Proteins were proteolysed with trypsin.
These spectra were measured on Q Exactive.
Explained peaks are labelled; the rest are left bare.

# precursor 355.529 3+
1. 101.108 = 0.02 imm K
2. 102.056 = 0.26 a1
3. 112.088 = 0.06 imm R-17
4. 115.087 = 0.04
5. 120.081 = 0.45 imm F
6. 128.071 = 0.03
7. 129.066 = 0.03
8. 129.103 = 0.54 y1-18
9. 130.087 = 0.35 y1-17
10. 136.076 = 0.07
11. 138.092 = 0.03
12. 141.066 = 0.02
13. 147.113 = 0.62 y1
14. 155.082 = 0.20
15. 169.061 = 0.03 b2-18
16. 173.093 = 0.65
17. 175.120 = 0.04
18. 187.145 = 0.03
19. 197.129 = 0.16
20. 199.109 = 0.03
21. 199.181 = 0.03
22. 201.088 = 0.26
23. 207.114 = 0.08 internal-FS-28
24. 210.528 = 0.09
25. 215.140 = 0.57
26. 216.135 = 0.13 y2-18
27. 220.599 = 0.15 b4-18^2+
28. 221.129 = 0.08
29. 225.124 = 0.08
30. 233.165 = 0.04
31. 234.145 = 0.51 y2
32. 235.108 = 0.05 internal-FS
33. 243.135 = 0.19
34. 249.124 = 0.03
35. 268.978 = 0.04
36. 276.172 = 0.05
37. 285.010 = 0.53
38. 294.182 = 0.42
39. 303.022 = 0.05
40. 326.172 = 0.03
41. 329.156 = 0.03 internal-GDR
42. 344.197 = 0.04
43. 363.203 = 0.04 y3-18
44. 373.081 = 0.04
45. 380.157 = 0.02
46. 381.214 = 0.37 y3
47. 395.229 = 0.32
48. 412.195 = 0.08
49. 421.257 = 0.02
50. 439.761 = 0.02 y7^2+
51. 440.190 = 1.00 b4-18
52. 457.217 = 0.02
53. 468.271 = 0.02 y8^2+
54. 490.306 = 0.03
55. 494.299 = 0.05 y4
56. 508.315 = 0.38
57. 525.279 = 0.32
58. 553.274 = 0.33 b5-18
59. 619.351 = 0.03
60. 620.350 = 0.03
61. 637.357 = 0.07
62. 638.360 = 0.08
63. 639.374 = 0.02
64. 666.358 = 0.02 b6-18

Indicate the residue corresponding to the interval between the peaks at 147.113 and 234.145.
Observed 87.032, residue mass 87.032, matched to serine (S).

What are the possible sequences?
1. EGDRIIFSK (0.99)

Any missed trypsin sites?
1 altogether: after R4.

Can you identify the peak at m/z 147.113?
m/z 147.113 is assigned as y1, that is, the last residue (K), charge 1+.

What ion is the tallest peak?
m/z 440.190: b4-18, the first 4 residues (EGDR), charge 1+ after loss of water.